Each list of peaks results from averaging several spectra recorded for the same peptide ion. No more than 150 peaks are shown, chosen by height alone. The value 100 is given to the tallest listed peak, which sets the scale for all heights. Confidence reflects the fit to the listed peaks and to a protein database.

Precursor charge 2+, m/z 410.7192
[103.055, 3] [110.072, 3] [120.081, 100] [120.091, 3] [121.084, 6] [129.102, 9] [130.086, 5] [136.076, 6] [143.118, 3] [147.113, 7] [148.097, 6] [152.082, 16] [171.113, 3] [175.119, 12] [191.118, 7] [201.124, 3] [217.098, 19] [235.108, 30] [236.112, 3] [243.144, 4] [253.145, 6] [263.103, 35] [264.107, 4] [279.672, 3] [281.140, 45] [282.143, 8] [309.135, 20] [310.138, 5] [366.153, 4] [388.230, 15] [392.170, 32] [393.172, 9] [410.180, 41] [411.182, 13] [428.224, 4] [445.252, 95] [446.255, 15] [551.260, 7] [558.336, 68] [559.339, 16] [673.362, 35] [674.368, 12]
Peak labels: [(175.119, "y1 +R"), (388.230, "y4 +GGV"), (445.252, "y5 +G"), (558.336, "y6 +I"), (279.672, "y6^2+"), (673.362, "y7 +D"), (263.103, "b2 +FD"), (428.224, "y5-17"), (235.108, "a2"), (143.118, "int IG-28"), (171.113, "int IG"), (120.081, "F immonium"), (121.084, "F immonium isotope"), (236.112, "a2 isotope"), (264.107, "b2 isotope"), (446.255, "y5 isotope"), (559.339, "y6 isotope"), (674.368, "y7 isotope")]
Top candidate: FDIGGGVR (99%)
Monoisotopic mass: 819.4239 Da; Bonds covered: 5 of 7

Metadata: Species of origin: Escherichia coli. Fragmentation: HCD.